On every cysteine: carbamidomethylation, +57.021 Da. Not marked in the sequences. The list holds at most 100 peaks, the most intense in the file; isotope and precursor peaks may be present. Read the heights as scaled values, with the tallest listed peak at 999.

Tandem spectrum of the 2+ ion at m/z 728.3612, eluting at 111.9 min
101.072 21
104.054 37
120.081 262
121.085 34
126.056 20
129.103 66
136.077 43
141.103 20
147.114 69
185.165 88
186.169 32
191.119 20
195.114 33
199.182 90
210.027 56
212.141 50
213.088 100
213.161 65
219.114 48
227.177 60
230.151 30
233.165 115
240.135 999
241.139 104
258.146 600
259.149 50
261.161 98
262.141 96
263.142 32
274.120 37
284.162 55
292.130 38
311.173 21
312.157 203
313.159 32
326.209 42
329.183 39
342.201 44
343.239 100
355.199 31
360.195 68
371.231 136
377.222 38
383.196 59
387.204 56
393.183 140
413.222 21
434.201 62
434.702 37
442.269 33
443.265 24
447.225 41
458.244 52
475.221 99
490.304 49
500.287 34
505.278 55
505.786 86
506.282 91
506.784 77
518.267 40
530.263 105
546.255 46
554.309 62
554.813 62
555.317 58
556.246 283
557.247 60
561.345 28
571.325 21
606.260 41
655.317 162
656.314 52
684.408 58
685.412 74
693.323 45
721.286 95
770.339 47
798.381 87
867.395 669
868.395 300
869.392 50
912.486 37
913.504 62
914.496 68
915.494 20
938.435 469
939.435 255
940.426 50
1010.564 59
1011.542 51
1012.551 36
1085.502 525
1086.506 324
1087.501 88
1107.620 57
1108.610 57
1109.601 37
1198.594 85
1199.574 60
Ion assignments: b3-H2O at 240.14, y7 at 867.40, b3 at 258.15, y9 at 1085.50, y8 at 938.44, y9 M+1 at 1086.51, y7 M+1 at 868.40, y4 at 556.25, imm(F) at 120.08, y8 M+1 at 939.44, int. PDV at 312.16, y5 at 655.32, y3 at 393.18, b4 at 371.23, int. LF-CO at 233.17, b3-H2O M+1 at 241.14, a4 at 343.24, int. PD at 213.09, int. PDVY at 475.22, int. LF at 261.16, y2 at 262.14, int. PDVYMD at 721.29, int. LL-CO at 199.18, y9 M+2 at 1087.50, y10 at 1198.59, y1 at 147.11, y1-H2O at 129.10, y7²⁺ at 434.20, int. LL at 227.18, y4 M+1 at 557.25, int. APDV at 383.20, y5 M+1 at 656.31, b3 M+1 at 259.15, y7 M+2 at 869.39, int. FA at 219.11, y6 at 770.34, imm(Y) at 136.08, int. PDVYM at 606.26, y7²⁺ M+1 at 434.70, imm(M) at 104.05, imm(F) M+1 at 121.09, b5-H2O at 500.29, int. VY at 263.14, int. PDV M+1 at 313.16, a3 at 230.15, b6-H2O at 571.33, int. FA-CO at 191.12
First choice: GSLLFAPDVYMDK - 99%
Modified residues: none | Monoisotopic mass: 1454.7116 Da | Explained intensity: 74% | Measured neutral mass: 1454.708 Da | Order not fixed by the main ion series: G1-L3

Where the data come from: The peptides come from proteins digested with trypsin. Instrument: Q Exactive.